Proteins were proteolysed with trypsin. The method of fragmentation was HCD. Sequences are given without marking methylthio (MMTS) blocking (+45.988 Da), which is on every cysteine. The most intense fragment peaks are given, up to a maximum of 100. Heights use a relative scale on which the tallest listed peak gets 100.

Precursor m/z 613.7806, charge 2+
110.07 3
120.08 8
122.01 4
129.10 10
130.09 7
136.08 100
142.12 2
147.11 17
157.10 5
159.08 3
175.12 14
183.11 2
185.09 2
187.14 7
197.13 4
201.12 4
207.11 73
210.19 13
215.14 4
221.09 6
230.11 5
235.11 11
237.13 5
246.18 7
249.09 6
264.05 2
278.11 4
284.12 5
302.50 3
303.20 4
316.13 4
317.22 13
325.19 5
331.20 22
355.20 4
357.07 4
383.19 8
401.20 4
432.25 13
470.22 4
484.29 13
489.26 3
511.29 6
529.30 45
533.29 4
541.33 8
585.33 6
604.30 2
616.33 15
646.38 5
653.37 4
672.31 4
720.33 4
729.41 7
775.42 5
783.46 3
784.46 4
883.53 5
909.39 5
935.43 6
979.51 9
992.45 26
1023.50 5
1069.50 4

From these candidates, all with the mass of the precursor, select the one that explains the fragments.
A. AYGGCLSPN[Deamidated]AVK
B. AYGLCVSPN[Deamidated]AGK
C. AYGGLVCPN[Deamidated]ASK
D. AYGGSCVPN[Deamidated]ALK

A - AYGGCLSPN[Deamidated]AVK. The matched b and y ions number 10 for A, 4 for B, 4 for C and 4 for D.

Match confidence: almost certain
Fragment ions: 147.11 = y1 | 246.18 = y2 | 317.22 = y3 | 432.25 = y4 | 529.30 = y5 | 616.33 = y6 | 729.41 = y7 | 935.43 = y9 | 992.45 = y10 | 235.11 = b2 | 129.10 = y1-H2O | 130.09 = y1-NH3 | 207.11 = a2 | 157.10 = SP-CO internal | 183.11 = LS-H2O internal | 185.09 = SP internal | 201.12 = LS internal | 221.09 = YG internal | 264.05 = GGC internal | 278.11 = YGG internal | 284.12 = PN[Deamidated]A internal | 383.19 = PN[Deamidated]AV internal | 136.08 = imm Y